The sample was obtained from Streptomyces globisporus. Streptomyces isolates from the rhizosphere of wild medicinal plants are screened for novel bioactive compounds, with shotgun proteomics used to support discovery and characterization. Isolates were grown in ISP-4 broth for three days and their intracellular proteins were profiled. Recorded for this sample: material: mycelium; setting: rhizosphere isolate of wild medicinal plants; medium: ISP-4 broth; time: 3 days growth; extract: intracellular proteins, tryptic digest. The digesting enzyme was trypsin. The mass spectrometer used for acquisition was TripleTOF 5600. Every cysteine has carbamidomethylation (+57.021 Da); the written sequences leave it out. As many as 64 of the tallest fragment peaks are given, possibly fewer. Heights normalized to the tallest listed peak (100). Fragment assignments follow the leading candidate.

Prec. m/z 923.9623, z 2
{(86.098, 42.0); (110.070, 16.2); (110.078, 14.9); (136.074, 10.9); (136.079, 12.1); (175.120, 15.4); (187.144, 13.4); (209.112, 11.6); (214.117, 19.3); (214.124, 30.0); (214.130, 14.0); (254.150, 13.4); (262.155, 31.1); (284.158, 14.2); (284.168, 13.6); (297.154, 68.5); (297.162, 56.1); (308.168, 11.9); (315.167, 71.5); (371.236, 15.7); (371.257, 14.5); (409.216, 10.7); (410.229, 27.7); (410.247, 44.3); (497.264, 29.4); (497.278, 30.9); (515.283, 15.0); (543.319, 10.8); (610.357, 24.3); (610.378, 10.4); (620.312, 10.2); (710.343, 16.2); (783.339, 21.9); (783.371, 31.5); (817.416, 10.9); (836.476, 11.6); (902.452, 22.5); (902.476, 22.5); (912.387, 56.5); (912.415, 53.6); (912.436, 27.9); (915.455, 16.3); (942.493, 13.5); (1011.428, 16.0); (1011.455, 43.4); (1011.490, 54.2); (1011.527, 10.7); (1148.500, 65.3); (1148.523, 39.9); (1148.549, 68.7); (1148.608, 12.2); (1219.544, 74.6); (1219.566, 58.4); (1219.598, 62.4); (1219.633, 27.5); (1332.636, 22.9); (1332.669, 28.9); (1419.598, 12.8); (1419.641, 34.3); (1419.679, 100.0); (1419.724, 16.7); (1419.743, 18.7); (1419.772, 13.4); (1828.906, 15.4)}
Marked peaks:
- 175.120: y1
- 262.155: y2
- 620.312: y5
- 783.371: y6
- 912.415: y7
- 1011.490: y8
- 1148.523: y9
- 1219.566: y10
- 1332.669: y11
- 1419.679: y12
- 710.343: y12++
- 817.416: y14++
- 214.117: b2
- 315.167: b3
- 515.283: b5
- 836.476: b8
- 297.154: b3-H2O
- 410.247: b4-H2O
- 497.278: b5-H2O
- 610.357: b6-H2O
- 915.455: parent-NH3++
- 86.098: L/I immonium
- 110.070: H immonium
- 136.074: Y immonium
Hits: {"[Carbamyl]-GITISIAHVEYQTESR": "80%", "anything else": "20%"}
Neutral mass: 1845.910 Da